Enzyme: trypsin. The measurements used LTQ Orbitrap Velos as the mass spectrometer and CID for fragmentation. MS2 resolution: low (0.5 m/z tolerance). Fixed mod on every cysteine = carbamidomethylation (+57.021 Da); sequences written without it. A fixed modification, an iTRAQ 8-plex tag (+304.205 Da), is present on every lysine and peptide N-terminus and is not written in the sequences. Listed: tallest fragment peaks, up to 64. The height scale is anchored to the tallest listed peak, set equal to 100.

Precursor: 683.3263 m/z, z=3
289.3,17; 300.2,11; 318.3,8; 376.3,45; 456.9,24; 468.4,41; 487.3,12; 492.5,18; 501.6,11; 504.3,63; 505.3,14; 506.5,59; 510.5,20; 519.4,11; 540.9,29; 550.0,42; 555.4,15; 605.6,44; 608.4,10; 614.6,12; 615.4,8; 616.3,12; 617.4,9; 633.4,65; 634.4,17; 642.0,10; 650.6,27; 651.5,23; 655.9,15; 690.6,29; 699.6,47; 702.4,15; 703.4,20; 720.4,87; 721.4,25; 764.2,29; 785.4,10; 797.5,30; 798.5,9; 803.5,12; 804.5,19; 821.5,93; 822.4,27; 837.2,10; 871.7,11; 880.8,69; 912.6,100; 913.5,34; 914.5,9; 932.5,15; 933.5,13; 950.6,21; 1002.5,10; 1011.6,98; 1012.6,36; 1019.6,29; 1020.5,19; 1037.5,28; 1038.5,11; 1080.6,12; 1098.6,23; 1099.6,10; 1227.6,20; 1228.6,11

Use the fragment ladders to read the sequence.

The precursor ion at m/z 683.3263 carries charge 3+, so its neutral mass is 2046.957 Da.

In the y series, reading runs from the C-terminus and begins at water plus a proton (19.018):
y2 289.3: +270.3 = possibly N + R (order not shown)
y3 376.3: +87.0 = S
y4 504.3: +128.0 = Q
y5 633.4: +129.1 = E
y6 720.4: +87.0 = S
y7 821.5: +101.1 = T
y8 950.6: +129.1 = E
y9 1037.5: +86.9 = S
From the final y ion to the whole peptide (MH+): 1010.5 = an open gap

b ladder, read from the N-terminal end, beginning with a proton (1.007):
b1 468.4: +467.4 = Y with the terminal +304.21
b2 555.4: +87.0 = S
b4 797.5: +242.1 = possibly E + L/I, or N + Q (order not shown)
b5 912.6: +115.1 = D
b6 1011.6: +99.0 = V
b7 1098.6: +87.0 = S
b8 1227.6: +129.0 = E

Partial sequence: YS(242.1 Da)DVSETSEQS(270.3 Da).

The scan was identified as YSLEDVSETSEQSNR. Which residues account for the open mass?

242.1 Da is LE, whose residues add up to 242.127.
270.3 Da is NR, whose residues add up to 270.144.
The whole peptide comes to 2046.965 Da, against 2046.957 measured.

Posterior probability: 99%
Explained peaks: y2 289.3 | y3 376.3 | y4 504.3 | y5 633.4 | y6 720.4 | y7 821.5 | y8 950.6 | y9 1037.5 | y9^2 519.4 | b1 468.4 | b2 555.4 | b4 797.5 | b5 912.6 | b6 1011.6 | b6^2 506.5 | b7 1098.6 | b7^2 550.0 | b8 1227.6 | b8^2 614.6 | b12^2 837.2 | b13^2 880.8 | y4-NH3 487.3 | y5-NH3 616.3 | y6-H2O 702.4 | y6-NH3 703.4 | y7-H2O 803.5 | y7-NH3 804.5 | y8-H2O 932.5 | y9-H2O 1019.6 | y9-H2O^2 510.5 | b7-H2O 1080.6 | b7-H2O^2 540.9 | b8-H2O^2 605.6 | b10-H2O^2 699.6 | b11-H2O^2 764.2 | b13-H2O^2 871.7 | y4 isotope 505.3 | y5 isotope 634.4 | y6 isotope 721.4 | b4 isotope 798.5 | y7 isotope 822.4 | b5 isotope 913.5 | b6 isotope 1012.6 | y9-H2O isotope 1020.5 | y9 isotope 1038.5 | b7 isotope 1099.6 | b8 isotope 1228.6